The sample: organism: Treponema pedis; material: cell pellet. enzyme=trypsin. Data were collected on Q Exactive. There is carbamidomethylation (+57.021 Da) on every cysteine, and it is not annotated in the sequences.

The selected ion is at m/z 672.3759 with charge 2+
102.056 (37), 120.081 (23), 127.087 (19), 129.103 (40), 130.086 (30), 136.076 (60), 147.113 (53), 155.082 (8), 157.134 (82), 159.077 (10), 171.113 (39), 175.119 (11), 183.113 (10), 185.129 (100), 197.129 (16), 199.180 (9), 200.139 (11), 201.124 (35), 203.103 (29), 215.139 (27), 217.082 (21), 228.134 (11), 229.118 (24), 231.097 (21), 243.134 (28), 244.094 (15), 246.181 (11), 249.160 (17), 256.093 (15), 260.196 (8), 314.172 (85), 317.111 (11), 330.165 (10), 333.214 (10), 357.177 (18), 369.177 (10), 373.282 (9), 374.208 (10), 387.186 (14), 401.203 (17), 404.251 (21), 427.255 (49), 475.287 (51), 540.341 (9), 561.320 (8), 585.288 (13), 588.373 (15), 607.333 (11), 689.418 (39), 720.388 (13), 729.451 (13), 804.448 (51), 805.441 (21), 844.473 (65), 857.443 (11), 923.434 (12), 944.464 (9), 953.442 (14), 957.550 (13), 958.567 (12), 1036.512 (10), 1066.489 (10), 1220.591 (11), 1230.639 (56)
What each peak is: [(147.113, "y1+"), (260.196, "y2+"), (373.282, "y3+"), (729.451, "y6+"), (844.473, "y7+"), (957.550, "y8+"), (1230.639, "y11+"), (171.113, "b2+"), (387.186, "b4+"), (129.103, "y1-H2O+"), (130.086, "y1-NH3+"), (369.177, "b4-H2O+"), (953.442, "b9-H2O+"), (330.165, "internal-TDI"), (357.177, "internal-LNE"), (102.056, "imm(E)")]
What it could be:
* IGTDIDLNELIK, 99%
Modified residues: none; Elemental formula: C59H102N14O21; Precursor mass error: +2.1 ppm; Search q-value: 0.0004; From protein: Glutamate synthase (NADPH) small subunit (TPE_2308, S5ZQ60); Residues: 299-310; Stretches of unproven order: T3-D4, L7-E9
Looks chimeric with: ALEIISNDENIDTIAASVK, 3+, precursor 672.69. Ions: b2+ 185.129, y2+ 246.181, b3+ 314.172, y3+ 333.214, y4+ 404.251, b4+ 427.255, y5+ 475.287, b5+ 540.341, y6+ 588.373, y7+ 689.418, y8+ 804.448